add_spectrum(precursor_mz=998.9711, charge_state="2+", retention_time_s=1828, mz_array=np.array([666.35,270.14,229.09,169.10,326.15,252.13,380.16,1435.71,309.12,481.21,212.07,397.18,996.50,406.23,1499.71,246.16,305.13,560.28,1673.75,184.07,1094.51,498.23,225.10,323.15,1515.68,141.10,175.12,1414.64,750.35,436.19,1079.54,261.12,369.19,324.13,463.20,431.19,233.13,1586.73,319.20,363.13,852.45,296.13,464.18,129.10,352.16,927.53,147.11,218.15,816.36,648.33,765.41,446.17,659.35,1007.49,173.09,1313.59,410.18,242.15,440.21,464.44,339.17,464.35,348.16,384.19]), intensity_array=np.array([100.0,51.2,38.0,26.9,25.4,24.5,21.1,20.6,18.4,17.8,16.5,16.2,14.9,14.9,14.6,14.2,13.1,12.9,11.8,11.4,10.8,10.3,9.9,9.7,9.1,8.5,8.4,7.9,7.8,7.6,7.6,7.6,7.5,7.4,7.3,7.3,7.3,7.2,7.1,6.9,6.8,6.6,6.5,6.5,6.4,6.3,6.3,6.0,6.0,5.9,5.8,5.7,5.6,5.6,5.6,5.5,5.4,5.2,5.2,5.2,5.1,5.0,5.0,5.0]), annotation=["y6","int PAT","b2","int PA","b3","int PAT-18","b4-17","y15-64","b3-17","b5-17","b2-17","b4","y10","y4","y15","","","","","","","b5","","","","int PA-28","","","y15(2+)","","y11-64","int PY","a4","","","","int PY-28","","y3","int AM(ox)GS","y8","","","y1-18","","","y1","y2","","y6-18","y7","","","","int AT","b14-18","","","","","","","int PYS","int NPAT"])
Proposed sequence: NNPATPSTAM(ox)GSSVPYSTAK
Reliability: 0.99
Monoisotopic mass: 1995.9208 Da | Precursor mass error: +3.4 ppm | Intensity explained: 70% | Bonds covered: 12 of 19 | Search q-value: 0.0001 | Protein: Nuclear pore complex protein Nup214 (NUP214, P35658) | Residues: 1130-1149 | Observed mass: 1995.928 Da | Residues whose order the peaks leave open: P6-M10, G11-S12, P15-Y16

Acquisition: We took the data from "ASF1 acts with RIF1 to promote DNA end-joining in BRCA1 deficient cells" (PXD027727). Sampled organism(s): Homo sapiens. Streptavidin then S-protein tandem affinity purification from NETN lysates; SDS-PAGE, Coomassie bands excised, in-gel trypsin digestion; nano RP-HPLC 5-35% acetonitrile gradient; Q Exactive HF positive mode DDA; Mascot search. Sample details: strain: HEK293T; material: cells; genotype: overexpression of SFB-tagged ASF1B; treatment: bait: SFB-ASF1B; extract: tandem affinity purification. Peptides were generated by digestion with trypsin. Fragmentation by HCD; spectra measured on Q Exactive HF.